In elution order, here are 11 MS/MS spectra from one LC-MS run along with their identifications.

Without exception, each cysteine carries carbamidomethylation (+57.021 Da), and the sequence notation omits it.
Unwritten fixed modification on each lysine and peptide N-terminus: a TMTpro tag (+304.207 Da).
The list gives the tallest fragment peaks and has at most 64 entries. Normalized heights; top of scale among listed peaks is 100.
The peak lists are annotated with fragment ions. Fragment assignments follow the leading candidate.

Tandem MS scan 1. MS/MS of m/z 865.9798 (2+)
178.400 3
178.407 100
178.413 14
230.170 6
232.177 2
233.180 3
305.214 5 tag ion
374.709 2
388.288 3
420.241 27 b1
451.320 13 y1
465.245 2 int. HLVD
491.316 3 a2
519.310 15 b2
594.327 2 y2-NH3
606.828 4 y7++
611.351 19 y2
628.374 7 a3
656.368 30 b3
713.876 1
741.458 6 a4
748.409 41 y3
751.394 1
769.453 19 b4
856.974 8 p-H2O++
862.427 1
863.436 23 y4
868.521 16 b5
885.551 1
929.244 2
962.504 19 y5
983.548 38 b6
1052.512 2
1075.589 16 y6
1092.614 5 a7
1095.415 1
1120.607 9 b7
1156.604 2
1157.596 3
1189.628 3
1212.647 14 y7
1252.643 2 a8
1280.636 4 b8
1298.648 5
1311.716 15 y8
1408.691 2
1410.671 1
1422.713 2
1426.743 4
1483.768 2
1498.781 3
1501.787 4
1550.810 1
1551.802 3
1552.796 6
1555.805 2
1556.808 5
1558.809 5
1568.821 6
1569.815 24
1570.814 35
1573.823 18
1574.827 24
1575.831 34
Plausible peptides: {"DVHLVDHCK": "99%"}
Cleavages seen: 8 of 8

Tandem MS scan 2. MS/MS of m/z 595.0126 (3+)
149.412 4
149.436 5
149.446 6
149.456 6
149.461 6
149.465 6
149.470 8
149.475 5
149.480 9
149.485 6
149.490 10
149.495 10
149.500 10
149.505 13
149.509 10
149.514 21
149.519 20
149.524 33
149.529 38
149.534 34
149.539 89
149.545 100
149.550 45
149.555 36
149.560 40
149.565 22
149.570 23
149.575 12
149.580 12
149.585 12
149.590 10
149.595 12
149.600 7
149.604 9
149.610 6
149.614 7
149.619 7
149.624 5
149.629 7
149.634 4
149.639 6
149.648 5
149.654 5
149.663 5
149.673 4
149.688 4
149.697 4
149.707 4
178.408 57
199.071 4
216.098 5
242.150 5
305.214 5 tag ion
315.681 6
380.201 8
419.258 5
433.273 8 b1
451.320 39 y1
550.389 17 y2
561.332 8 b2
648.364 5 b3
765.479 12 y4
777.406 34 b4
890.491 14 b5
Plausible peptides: {"QQSELQSQVK": "90%"}
Cleavages seen: 8 of 9

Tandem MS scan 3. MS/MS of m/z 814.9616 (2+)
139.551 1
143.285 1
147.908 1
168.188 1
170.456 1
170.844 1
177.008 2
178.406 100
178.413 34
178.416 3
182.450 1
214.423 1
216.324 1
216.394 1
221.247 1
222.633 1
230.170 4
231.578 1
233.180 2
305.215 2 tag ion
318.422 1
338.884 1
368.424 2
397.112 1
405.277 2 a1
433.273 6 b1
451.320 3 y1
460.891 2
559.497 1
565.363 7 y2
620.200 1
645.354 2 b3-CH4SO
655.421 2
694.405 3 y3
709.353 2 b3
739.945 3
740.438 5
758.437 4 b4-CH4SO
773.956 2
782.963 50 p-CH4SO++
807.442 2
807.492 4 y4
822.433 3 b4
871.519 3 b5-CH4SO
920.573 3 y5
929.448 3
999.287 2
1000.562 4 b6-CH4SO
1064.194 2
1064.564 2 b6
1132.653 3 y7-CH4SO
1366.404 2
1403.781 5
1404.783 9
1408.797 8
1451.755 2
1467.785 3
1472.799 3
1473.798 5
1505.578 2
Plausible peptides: {"QM(+15.99)ELLENK": "90%"}
Cleavages seen: 6 of 7

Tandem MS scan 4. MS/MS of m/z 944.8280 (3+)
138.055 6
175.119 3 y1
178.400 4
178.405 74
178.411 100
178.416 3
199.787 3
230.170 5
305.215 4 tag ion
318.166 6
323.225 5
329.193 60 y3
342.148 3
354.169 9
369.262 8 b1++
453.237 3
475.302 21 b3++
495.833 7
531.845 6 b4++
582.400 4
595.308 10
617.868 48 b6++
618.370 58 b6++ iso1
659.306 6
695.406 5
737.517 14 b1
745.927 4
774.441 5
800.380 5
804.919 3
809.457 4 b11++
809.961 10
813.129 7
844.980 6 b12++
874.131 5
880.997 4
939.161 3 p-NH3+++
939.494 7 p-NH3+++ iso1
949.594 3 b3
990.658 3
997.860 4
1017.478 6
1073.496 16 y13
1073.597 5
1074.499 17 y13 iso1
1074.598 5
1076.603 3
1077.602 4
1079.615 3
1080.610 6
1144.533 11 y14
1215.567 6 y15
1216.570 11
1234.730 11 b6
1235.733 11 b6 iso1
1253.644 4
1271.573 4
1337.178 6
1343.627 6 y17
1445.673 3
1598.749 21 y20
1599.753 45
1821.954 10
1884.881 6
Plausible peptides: {"KPDLGDPGTGAAAGGGGSSGGLDGPR": "90%"}
Cleavages seen: 10 of 25

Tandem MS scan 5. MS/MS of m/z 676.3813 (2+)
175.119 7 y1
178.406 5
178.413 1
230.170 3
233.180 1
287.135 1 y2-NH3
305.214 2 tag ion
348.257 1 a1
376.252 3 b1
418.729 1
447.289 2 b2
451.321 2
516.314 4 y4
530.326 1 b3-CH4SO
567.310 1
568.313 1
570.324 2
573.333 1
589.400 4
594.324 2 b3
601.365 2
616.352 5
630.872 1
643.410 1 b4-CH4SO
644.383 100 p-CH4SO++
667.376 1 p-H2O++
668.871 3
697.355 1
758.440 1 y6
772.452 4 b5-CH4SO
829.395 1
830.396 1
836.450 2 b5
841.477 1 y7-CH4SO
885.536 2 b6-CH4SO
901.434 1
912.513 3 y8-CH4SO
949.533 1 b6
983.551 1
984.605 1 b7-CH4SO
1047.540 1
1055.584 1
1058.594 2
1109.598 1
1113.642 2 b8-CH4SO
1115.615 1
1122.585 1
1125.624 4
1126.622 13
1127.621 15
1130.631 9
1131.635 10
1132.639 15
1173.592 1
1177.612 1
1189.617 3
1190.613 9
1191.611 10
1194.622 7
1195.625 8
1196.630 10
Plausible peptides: {"AAM(+15.99)IELVER": "90%"}
Cleavages seen: 6 of 8

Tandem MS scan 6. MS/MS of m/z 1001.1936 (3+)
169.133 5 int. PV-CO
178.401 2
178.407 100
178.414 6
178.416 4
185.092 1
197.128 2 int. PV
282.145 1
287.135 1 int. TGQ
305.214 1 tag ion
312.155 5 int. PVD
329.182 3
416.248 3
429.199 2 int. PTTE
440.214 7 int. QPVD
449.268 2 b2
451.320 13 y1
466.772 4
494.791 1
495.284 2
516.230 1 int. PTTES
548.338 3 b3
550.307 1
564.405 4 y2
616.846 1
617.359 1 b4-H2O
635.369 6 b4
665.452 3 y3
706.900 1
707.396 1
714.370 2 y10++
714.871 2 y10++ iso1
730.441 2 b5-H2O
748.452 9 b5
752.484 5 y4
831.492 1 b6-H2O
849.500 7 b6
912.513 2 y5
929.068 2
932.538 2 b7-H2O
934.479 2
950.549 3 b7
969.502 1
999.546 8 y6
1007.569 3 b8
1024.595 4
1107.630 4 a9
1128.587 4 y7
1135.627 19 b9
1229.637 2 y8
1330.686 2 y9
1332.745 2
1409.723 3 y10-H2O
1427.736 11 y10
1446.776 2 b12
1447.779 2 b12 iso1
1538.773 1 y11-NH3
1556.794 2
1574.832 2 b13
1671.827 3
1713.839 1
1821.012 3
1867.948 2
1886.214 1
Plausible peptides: {"GSVSLTTGQPVDQPTTESCSTLK": "99%"}
Cleavages seen: 19 of 22

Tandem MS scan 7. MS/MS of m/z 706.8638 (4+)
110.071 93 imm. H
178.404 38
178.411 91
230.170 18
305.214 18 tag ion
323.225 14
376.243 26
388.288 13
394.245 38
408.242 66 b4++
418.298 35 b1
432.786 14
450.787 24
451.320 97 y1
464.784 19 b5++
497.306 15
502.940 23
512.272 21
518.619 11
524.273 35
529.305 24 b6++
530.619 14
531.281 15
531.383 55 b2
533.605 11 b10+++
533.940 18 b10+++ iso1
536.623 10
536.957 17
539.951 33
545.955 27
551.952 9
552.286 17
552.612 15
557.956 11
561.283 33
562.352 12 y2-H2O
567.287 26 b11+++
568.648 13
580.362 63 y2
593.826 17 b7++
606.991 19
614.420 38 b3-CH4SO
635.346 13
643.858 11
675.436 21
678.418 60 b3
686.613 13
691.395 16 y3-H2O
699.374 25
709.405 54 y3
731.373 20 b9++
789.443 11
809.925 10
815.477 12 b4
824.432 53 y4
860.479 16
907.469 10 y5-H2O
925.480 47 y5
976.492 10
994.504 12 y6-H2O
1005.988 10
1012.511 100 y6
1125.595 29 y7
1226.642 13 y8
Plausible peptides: {"LLM(+15.99)HLEEM(+15.99)QHTISTDEEK": "99%"}
Cleavages seen: 16 of 17

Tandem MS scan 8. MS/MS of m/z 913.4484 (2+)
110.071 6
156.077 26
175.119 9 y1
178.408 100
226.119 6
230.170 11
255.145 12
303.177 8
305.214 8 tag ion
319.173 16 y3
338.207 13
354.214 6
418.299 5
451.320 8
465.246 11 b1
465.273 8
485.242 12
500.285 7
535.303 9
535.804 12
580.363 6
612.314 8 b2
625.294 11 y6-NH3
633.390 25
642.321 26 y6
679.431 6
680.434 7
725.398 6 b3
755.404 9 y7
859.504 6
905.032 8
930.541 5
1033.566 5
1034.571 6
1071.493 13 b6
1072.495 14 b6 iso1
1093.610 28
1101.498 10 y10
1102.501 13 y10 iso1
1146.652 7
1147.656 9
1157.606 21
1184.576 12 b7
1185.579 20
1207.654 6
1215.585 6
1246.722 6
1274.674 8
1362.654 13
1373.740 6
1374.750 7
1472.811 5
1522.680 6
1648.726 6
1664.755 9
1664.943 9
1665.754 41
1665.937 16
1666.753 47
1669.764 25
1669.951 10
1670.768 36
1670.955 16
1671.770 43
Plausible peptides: {"CFLGCELPPEGSR": "90%"}
Cleavages seen: 7 of 12

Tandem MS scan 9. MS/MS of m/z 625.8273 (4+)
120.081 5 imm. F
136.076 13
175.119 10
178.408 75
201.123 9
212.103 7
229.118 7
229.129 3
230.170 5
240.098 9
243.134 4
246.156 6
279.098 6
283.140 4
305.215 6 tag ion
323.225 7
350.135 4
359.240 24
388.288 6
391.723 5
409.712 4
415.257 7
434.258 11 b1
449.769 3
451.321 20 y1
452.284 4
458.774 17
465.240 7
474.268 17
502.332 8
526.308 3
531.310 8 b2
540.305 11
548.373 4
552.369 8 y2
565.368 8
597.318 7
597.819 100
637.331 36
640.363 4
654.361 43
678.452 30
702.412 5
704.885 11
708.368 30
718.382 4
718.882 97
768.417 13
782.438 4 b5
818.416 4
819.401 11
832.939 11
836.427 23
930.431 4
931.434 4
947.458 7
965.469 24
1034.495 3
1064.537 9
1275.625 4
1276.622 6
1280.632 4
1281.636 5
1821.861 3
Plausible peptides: {"EPPPGM(+15.99)FVVPDTVDM(+15.99)TK": "90%"}
Cleavages seen: 5 of 16

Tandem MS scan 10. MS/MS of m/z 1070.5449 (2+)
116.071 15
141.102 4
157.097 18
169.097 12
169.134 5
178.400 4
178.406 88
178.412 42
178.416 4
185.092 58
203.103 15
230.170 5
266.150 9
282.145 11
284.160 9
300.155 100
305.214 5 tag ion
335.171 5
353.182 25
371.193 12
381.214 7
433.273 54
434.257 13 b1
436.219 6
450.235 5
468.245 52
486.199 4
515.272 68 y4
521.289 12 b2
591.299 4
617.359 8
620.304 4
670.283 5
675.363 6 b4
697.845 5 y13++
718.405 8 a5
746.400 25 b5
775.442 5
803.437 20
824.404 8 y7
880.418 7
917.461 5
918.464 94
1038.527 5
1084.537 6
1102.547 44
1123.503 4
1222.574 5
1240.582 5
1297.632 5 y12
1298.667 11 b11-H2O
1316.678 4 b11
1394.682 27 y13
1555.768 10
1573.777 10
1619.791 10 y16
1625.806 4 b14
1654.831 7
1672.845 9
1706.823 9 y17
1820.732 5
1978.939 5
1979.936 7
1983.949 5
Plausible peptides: {"ESPGAPPAFASPPDPWGR": "90%"}
Cleavages seen: 7 of 17

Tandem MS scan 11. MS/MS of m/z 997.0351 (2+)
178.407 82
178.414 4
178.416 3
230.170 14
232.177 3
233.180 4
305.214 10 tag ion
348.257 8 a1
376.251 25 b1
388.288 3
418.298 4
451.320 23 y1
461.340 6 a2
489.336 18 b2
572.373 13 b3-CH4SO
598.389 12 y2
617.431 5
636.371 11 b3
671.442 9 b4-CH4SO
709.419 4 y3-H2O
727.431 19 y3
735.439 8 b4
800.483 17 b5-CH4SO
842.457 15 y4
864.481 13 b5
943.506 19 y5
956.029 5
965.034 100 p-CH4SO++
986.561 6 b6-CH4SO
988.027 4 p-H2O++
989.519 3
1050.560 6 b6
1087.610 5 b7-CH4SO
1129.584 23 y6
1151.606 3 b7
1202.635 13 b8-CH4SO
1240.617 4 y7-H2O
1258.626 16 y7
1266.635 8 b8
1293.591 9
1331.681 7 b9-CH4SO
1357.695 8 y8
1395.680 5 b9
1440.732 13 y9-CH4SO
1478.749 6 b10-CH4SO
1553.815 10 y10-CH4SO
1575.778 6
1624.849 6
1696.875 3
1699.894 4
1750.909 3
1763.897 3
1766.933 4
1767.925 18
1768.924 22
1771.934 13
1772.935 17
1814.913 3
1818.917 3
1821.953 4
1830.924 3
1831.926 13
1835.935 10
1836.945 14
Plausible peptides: {"ALM(+15.99)VEWTDEFK": "99%"}
Cleavages seen: 10 of 10

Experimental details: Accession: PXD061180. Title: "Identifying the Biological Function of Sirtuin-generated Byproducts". Organism: Homo sapiens. The sample: strain: HCT116; material: cell lysate; extract: soluble fraction after 48-58 °C heat gradient; multiplexed treatments: water control, O-acetyl-ADP-ribose, ADP-ribose, nicotinamide, NAD, AMP (1 mM each). Proteolytic enzyme: trypsin. The spectra come from Orbitrap Fusion Lumos, and fragmentation was by HCD.